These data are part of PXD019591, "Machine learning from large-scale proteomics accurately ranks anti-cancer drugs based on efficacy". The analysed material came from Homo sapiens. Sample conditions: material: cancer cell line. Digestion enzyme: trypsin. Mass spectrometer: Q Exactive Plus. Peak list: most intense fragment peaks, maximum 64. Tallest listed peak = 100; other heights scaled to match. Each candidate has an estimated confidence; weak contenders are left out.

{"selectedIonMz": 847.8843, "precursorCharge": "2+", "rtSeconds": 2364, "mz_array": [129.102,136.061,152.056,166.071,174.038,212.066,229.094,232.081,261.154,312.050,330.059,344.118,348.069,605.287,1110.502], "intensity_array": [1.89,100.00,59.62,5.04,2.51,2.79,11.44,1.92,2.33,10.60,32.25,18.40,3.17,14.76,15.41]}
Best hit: NNDLQDNYLSEQNK
Reliability: fairly confident, 90%
Modifications: none
Molecular formula: C69H107N21O29
Monoisotopic mass: 1693.7544 Da
Mass error: -0.2 ppm
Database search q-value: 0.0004
Taxon: Homo sapiens
Neutral mass: 1693.754 Da
Residues whose order the peaks leave open: L4-Q5, D6-L9, S10-Q12, N13-K14
Peak labels: 344.118 -> b3, 1110.502 -> y9, 605.287 -> y5, 229.094 -> b2, 212.066 -> b2-NH3, 261.154 -> y2, 129.102 -> y1-H2O